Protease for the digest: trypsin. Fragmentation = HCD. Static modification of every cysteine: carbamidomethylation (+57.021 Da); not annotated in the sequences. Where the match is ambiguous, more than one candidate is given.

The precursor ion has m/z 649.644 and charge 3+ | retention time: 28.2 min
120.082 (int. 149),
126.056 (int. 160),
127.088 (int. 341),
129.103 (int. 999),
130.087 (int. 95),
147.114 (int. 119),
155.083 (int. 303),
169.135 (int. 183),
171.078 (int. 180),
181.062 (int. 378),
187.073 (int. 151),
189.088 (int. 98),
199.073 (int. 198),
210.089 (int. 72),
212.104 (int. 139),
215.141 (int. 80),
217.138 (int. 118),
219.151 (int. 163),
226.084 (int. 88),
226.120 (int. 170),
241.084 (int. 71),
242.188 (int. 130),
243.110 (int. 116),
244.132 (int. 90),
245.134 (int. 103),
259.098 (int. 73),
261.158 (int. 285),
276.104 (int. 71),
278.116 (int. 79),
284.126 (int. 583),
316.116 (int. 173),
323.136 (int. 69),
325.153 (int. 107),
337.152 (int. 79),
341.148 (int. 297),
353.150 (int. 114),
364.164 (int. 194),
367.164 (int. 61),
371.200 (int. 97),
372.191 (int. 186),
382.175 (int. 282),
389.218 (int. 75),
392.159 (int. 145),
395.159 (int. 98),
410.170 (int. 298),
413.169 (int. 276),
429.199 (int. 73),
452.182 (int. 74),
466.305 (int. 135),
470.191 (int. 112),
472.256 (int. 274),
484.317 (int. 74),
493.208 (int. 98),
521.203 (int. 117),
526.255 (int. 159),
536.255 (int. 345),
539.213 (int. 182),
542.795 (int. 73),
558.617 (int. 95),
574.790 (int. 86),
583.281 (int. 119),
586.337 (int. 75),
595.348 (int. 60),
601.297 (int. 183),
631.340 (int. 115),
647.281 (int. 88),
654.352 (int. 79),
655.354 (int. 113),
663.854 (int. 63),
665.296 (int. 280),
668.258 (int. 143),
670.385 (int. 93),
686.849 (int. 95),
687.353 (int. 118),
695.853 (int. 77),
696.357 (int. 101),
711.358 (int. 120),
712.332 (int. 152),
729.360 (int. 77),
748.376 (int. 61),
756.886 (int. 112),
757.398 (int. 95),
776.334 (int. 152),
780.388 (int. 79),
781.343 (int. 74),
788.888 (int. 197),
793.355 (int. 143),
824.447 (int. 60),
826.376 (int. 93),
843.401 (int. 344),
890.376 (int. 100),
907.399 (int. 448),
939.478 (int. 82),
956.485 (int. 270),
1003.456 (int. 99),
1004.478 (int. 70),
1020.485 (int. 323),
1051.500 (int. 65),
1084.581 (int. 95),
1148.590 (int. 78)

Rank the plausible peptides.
{"ESGPGEELKINQEM[Oxidation]QNK": "99%"}

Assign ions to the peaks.
y1 147.114; y2 261.158; y3 389.218; y4 536.255; y5 665.296; y6 793.355; y7 907.399; y8 1020.485; y9 1148.590; y9^2 574.790; y10^2 631.340; y11^2 695.853; y13^2 788.888; y14^3 558.617; y1-H2O 129.103; y1-NH3 130.087; y2-NH3 244.132; y3-NH3 372.191; y4-CH4SO 472.256; y5-CH4SO 601.297; y5-H2O 647.281; y6-CH4SO 729.360; y6-NH3 776.334; y7-CH4SO 843.401; y7-NH3 890.376; y8-CH4SO 956.485; y8-NH3 1003.456; y9-CH4SO 1084.581; y9-CH4SO^2 542.795; y11-CH4SO^2 663.854; y11-H2O^2 686.849; y11-NH3^2 687.353; y13-CH4SO^2 756.886; b2-H2O 199.073; b4-H2O 353.150; b5-H2O 410.170; b6-H2O 539.213; b7-H2O 668.258; b8-H2O 781.343; a2 189.088; int(GPG) 212.104; int(PGE) 284.126; int(GEE) 316.116; int(GPGE) 341.148; int(PGEE) 413.169; int(GEEL) 429.199; int(ELKI) 484.317; int(PGEEL) 526.255; int(PGEELK) 654.352; y11^2 iso1 696.357